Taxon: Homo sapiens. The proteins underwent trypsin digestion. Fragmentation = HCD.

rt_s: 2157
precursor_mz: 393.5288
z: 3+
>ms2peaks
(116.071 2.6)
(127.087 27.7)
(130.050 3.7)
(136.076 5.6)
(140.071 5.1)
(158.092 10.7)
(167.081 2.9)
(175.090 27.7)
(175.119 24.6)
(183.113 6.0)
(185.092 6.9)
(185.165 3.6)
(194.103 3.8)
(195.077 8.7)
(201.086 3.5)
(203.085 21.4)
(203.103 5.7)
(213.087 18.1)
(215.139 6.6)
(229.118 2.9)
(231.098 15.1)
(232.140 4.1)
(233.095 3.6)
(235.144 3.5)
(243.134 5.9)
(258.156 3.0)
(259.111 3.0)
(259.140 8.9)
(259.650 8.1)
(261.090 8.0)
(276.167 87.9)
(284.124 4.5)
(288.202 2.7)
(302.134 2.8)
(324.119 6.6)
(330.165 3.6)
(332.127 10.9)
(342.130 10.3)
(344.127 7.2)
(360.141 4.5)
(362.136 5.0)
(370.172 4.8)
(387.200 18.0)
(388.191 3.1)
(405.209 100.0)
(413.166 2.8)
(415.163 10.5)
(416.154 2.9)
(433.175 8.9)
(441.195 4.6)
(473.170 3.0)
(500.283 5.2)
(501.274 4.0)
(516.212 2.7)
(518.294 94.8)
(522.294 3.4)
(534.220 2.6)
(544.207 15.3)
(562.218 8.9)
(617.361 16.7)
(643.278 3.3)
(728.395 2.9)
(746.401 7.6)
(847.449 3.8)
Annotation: 175.119 [y1] | 276.167 [y2] | 405.209 [y3] | 518.294 [y4] | 259.650 [y4^2] | 617.361 [y5] | 746.401 [y6] | 847.449 [y7] | 203.085 [b2] | 332.127 [b3] | 433.175 [b4] | 562.218 [b5] | 158.092 [y1-17] | 258.156 [y2-18] | 259.140 [y2-17] | 387.200 [y3-18] | 194.103 [y3-18^2] | 500.283 [y4-18] | 728.395 [y6-18] | 415.163 [b4-18] | 544.207 [b5-18] | 643.278 [b6-18] | 175.090 [a2] | 534.220 [a5] | 203.103 [internal-ET-28] | 213.087 [internal-ET-18] | 215.139 [internal-LE-28] | 229.118 [internal-EV] | 231.098 [internal-ET] | 233.095 [internal-ME-28] | 243.134 [internal-LE] | 261.090 [internal-ME] | 330.165 [internal-TEV] | 342.130 [internal-ETE-18] | 344.127 [internal-MET-18] | 360.141 [internal-ETE] | 362.136 [internal-MET]
Sequences that fit:
#1 AMETEVLETR | secure
Elemental formula: C48H83N13O19S; Explained intensity: 82%; Source protein: Cleavage stimulation factor subunit 2 tau variant (CSTF2T, Q9H0L4)